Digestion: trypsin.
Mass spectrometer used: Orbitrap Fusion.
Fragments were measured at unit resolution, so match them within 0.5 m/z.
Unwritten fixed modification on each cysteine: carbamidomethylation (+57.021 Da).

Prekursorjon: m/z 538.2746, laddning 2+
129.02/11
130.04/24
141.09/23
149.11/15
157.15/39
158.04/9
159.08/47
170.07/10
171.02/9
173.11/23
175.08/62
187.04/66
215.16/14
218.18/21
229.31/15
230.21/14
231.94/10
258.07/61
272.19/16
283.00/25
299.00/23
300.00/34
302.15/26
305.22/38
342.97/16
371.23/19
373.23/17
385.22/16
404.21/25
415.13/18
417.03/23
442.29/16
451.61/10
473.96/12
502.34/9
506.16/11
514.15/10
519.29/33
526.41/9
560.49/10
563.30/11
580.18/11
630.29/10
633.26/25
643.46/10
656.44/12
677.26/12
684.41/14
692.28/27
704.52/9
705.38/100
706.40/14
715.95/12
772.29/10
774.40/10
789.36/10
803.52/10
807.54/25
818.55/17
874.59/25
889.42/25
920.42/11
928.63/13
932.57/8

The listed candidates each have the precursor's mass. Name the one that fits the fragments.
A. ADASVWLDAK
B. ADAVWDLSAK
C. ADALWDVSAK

(C)

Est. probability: 99%
Peak labels:
m/z 218.18: y2
m/z 305.22: y3
m/z 404.21: y4
m/z 519.29: y5
m/z 705.38: y6
m/z 818.55: y7
m/z 889.42: y8
m/z 187.04: b2
m/z 258.07: b3
m/z 371.23: b4
m/z 706.40: y6 isotope